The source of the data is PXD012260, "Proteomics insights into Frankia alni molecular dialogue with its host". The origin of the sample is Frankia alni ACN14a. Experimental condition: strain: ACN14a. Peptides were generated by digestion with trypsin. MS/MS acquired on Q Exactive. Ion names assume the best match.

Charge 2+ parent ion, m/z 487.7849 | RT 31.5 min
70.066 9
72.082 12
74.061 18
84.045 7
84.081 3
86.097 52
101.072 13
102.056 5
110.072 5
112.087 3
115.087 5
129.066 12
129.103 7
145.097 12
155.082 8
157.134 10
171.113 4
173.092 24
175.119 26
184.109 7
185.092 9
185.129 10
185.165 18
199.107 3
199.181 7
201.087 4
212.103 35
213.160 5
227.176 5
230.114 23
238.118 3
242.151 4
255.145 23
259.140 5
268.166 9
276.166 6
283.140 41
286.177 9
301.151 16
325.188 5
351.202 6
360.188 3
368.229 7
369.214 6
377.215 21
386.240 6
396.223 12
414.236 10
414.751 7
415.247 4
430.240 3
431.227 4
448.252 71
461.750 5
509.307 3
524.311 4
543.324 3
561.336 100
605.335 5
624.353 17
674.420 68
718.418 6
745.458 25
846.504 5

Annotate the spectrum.
y1 +R 175.119 | y2 +T 276.166 | y3 +T 377.215 | y4 +A 448.252 | y5 +L 561.336 | y6 +L 674.420 | y7 +A 745.458 | y8 +T 846.504 | b2 +GA 129.066 | b3 +T 230.114 | b4 +A 301.151 | b5 +L 414.236 | y2-NH3 259.140 | y3-NH3 360.188 | y4-H2O 430.240 | y4-NH3 431.227 | y5-H2O 543.324 | y8-H2O²⁺ 414.751 | y8-NH3²⁺ 415.247 | b3-H2O 212.103 | b4-H2O 283.140 | b5-H2O 396.223 | b6-H2O 509.307 | a2 101.072 | a5 386.240 | internal AT-CO 145.097 | internal AT-H2O 155.082 | internal AL-CO 157.134 | internal AT 173.092 | internal AL 185.129 | internal LL-CO 199.181 | internal LL 227.176 | internal TAL-H2O 268.166 | internal TAL 286.177 | T immonium 74.061 | L/I immonium 86.097 | R-NH3 immonium 112.087

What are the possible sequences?
GATALLATTR, 0.99

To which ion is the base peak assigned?
You are looking at y5 at m/z 561.336, which corresponds to the last 5 residues (LATTR), charge 1+.

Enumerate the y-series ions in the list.
y1, y2, y3, y4, y5, y6, y7 and y8.